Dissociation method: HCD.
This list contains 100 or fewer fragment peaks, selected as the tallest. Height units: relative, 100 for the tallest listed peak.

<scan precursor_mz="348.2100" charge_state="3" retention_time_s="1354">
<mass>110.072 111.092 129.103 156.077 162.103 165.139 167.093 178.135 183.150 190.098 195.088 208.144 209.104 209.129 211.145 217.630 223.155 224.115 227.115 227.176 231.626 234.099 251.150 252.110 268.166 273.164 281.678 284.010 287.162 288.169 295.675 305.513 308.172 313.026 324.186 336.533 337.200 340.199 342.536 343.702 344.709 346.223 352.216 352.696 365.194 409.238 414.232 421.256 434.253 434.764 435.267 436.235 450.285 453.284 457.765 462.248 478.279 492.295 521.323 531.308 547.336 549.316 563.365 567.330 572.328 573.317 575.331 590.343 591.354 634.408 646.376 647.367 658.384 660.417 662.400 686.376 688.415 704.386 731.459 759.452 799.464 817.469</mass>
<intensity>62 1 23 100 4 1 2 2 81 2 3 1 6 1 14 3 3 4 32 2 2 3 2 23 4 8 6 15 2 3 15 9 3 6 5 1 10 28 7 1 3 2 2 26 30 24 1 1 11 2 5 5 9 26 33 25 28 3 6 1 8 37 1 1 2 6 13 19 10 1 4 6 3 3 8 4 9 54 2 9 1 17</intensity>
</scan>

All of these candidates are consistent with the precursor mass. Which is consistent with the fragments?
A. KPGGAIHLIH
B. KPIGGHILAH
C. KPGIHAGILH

B. Count of matched b and y ions: 6 for A, 14 for B and 6 for C.

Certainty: 0.99
Fragment ions:
mz,ion
110.072,imm. H
156.077,y1
167.093,internal-GH-28
183.150,internal-PI-28
195.088,internal-GH
208.144,b2-18
209.104,y2-18
209.129,b2-17
211.145,internal-PI
223.155,internal-HI-28
227.115,y2
227.176,internal-IL
251.150,internal-HI
252.110,internal-GGH
268.166,internal-PIG
273.164,y8^3+
287.162,b6-17^2+
295.675,b6^2+
305.513,y9^3+
308.172,internal-GHI
324.186,y6^2+
340.199,y3
342.536,precursor-17^3+
343.702,b7-17^2+
352.216,b7^2+
352.696,y7^2+
365.194,internal-IGGH
409.238,y8^2+
421.256,internal-GHIL
453.284,b5
457.765,y9^2+
462.248,internal-PIGGH
572.328,b6-18
573.317,b6-17
575.331,internal-PIGGHI
590.343,b6
647.367,y6
704.386,y7
817.469,y8